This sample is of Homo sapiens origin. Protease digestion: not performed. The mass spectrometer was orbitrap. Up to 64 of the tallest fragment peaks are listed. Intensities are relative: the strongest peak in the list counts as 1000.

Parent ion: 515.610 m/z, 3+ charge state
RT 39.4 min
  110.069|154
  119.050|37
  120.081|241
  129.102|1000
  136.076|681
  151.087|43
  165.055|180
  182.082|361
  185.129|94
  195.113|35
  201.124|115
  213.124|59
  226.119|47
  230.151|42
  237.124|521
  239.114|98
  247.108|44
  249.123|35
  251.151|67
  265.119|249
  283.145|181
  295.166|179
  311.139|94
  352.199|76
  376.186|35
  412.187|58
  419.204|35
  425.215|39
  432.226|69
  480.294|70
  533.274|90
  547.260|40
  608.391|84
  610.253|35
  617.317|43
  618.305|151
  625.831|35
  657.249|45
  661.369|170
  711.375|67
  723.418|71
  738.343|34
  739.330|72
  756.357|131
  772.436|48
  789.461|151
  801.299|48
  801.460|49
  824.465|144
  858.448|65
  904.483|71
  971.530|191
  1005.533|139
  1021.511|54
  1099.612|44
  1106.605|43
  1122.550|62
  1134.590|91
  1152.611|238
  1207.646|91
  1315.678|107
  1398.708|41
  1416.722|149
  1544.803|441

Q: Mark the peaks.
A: y1 +Y (182.082), y2 +L (295.166), y3 +H (432.226), y4 +T (533.274), y5 +K (661.369), y6 +K (789.461), y7 +D (904.483), y8 +T (1005.533), y9 +F (1152.611), y10 +Y (1315.678), y11 +T (1416.722), b2 +KT (230.151), b6 (756.357), b10²⁺ (625.831), y6-NH3 (772.436), y9-H2O (1134.590), y11-H2O (1398.708), b2-NH3 (213.124), b3-NH3 (376.186), b6-H2O (738.343), b6-NH3 (739.330), b10-NH3²⁺ (617.317), int TY-CO (237.124), int TH (239.114), int TY-H2O (247.108), int FT (249.123), int HL (251.151), int TY (265.119), int YF-CO (283.145), int YF (311.139), int THL (352.199), int TYF (412.187), int KTHL (480.294), imm F (120.081), imm Y (136.076)

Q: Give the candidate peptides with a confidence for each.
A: KTYFTDKKTHLY
Probability: 0.99

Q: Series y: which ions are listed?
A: y1, y2, y3, y4, y5, y6, y7, y8, y9, y10 and y11.